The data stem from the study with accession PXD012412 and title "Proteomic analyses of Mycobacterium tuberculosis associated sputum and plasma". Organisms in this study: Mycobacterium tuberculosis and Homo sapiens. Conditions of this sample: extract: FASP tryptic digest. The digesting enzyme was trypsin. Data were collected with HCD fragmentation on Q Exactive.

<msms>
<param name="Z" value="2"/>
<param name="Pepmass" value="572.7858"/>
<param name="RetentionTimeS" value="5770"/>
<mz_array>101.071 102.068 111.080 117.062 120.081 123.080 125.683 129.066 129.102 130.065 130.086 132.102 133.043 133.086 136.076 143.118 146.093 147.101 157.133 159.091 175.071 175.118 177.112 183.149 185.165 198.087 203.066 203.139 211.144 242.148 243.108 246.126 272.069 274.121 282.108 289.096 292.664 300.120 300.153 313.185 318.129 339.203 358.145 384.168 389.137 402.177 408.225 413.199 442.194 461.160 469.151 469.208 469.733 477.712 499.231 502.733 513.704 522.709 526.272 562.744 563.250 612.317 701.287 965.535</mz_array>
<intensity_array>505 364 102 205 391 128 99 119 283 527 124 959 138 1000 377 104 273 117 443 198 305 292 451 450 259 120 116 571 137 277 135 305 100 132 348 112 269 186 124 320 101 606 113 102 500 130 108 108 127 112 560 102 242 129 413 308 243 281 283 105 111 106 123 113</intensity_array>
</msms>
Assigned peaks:
132.10,y1 +I
203.14,y2 +A
203.07,b2 +DS
300.12,b3 +P
413.20,b4 +I
701.29,b6 +QC(cam)
313.19,y3-H2O
282.11,b3-H2O
175.07,a2
101.07,Q immonium
133.04,C(cam) immonium
Candidate: DSPIQC(cam)IQAI
Reliability: firm
Other candidates: -
Theoretical neutral mass: 1143.5594 Da
Explained intensity: 22%
Bonds covered: 6 of 9
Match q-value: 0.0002
Species: Homo sapiens
Precursor neutral mass: 1143.557 Da
Specificity: one end was not made by the enzyme
Residues the ladder does not order: D1-S2, Q5-C6, I7-Q8